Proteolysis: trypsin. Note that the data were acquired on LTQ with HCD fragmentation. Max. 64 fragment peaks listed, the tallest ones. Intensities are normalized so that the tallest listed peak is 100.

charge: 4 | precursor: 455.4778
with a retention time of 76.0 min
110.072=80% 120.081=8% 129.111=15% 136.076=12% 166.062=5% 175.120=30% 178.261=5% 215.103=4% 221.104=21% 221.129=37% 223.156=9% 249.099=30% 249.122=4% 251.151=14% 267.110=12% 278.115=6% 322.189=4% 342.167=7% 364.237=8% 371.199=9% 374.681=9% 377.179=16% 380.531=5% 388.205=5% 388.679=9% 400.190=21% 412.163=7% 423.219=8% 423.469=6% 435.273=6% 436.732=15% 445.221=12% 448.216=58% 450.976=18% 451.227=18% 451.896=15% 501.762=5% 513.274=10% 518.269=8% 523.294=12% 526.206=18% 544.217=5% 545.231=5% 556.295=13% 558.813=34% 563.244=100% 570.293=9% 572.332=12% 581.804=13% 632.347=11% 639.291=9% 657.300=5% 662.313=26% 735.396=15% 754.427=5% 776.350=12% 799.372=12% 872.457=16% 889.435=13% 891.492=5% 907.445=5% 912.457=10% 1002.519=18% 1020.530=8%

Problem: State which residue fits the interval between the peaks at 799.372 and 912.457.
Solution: A residue mass of 113.084, that of leucine or isoleucine (L/I), matches the observed gap of 113.085.

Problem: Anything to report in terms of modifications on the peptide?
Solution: Nope.

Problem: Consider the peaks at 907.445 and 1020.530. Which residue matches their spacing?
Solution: For a gap of 113.085, the match is leucine or isoleucine (L/I), with residue mass 113.084.

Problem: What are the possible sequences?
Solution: EHYNLHLLHVDASDR
Confidence: confident

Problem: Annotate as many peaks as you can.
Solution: y5 at 563.244, immonium H at 110.072, y4 at 448.216, b2-H2O at 249.099, y1 at 175.120, y6 at 662.313, y7 2+ at 400.190, parent-H2O 4+ at 450.976, b8-H2O at 1002.519, b4-H2O at 526.206, parent-NH3 4+ at 451.227, y3 at 377.179, internal LH at 251.151, b7-H2O at 889.435, y10 2+ at 581.804, immonium Y at 136.076, b2 at 267.110, y7 at 799.372, b6-H2O at 776.350, b7-H2O 2+ at 445.221, y8 at 912.457, y9 2+ at 513.274, b6-H2O 2+ at 388.679, internal LH-CO at 223.156, b5-H2O at 639.291, b9-H2O 2+ at 570.293, b8 at 1020.530, internal LHL at 364.237, y13 3+ at 518.269, y14 4+ at 423.219, b3-H2O at 412.163, internal YN at 278.115, y14 4+ iso1 at 423.469, y10 3+ at 388.205, y5-H2O at 545.231, b7 at 907.445, b8-H2O 2+ at 501.762, b5 at 657.300, b4 at 544.217, internal VD at 215.103